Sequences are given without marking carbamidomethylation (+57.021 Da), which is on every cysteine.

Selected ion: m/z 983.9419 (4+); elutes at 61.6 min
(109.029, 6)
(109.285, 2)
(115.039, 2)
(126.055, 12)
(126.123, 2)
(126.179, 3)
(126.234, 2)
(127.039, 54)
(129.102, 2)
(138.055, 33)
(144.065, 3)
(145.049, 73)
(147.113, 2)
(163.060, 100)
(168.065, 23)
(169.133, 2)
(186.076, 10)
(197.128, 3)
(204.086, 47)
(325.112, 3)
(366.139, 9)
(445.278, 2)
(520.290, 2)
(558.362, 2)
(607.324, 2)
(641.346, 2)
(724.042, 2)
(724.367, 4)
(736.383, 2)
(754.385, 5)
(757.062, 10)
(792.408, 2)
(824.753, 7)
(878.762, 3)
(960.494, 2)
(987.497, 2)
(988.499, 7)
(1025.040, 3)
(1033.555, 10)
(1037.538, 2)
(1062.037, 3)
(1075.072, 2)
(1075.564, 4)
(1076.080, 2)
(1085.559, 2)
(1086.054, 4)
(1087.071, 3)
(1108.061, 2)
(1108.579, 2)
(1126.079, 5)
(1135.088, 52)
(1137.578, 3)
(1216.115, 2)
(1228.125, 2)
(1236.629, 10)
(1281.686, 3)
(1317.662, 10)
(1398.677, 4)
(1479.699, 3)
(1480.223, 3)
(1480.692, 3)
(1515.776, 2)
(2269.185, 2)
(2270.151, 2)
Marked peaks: {"y1 +K": 147.113, "b2 +VP": 197.128, "b5 +VSH": 520.290, "b6 +S": 607.324, "b7 +F": 754.385, "b9 +PH": 988.499, "b10 +P": 1085.559, "b17^2": 960.494, "y1-H2O": 129.102, "b7-H2O": 736.383, "a2": 169.133, "oxonium HexNAc fragment": 138.055, "oxonium HexNAc fragment": 144.065, "oxonium HexNAc-2H2O": 168.065, "oxonium HexNAc-H2O": 186.076, "oxonium HexNAc": 204.086, "oxonium HexHexNAc": 366.139, "Y1^3": 757.062, "Y2^3": 824.753, "Y3^3": 878.762, "Y0^2": 1033.555, "Y1^2": 1135.088, "Y2^2": 1236.629, "Y3^2": 1317.662, "Y4^2": 1398.677, "Y5^2": 1479.699, "Y1": 2269.185}
Leading candidate: VPVSHSFPHPLYN[Glycan:HexNAc2Hex9]MSLLK isolated at M+2 - strong
Modified residues: an N-glycan of composition HexNAc2Hex9 on N13
Calculated monoisotopic mass: 3929.7161 Da
Cleavages seen: 7 of 17
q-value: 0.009
Protein's organism: Homo sapiens
Measured neutral mass: 3931.738 Da (M+2 peak)

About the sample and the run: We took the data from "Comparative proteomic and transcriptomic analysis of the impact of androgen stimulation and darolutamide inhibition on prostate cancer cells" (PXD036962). Organism of origin: Homo sapiens. Experimental condition: strain: VCaP; material: prostate cancer cell line. The digest was prepared with trypsin. Instrument: Q Exactive Plus (fragmentation by HCD).